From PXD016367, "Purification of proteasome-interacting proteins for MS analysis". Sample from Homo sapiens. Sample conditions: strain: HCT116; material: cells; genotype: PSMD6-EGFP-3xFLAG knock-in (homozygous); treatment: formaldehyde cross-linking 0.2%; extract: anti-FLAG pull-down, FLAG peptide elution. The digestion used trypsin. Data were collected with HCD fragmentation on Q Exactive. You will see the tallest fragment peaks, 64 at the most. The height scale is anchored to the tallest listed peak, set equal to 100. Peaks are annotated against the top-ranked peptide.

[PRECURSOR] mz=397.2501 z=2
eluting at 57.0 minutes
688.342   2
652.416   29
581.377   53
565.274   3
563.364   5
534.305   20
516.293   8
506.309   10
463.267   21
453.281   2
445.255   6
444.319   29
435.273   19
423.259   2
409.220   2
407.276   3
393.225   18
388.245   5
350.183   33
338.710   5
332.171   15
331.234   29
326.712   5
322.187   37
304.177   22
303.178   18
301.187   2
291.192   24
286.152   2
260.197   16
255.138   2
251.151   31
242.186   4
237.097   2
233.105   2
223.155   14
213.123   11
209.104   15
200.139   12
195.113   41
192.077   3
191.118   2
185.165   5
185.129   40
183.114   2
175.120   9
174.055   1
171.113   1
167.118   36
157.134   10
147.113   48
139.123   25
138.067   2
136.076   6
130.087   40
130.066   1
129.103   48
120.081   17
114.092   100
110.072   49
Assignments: [(147.113, "y1"), (260.197, "y2"), (331.234, "y3"), (444.319, "y4"), (581.377, "y5"), (291.192, "y5^2"), (652.416, "y6"), (326.712, "y6^2"), (213.123, "b2"), (350.183, "b3"), (463.267, "b4"), (534.305, "b5"), (129.103, "y1-18"), (130.087, "y1-17"), (242.186, "y2-18"), (195.113, "b2-18"), (332.171, "b3-18"), (445.255, "b4-18"), (516.293, "b5-18"), (114.092, "a1"), (185.129, "a2"), (322.187, "a3"), (435.273, "a4"), (506.309, "a5"), (388.245, "parent-18^2"), (209.104, "AH internal"), (223.155, "HL-28 internal"), (251.151, "HL internal"), (393.225, "AHLA internal"), (110.072, "immonium H")]
Putative peptide: (ac)-VAHLALK
Confidence: 80%
Other candidates: another sequence or form (prob. 20%)
Neutral mass: 792.486 Da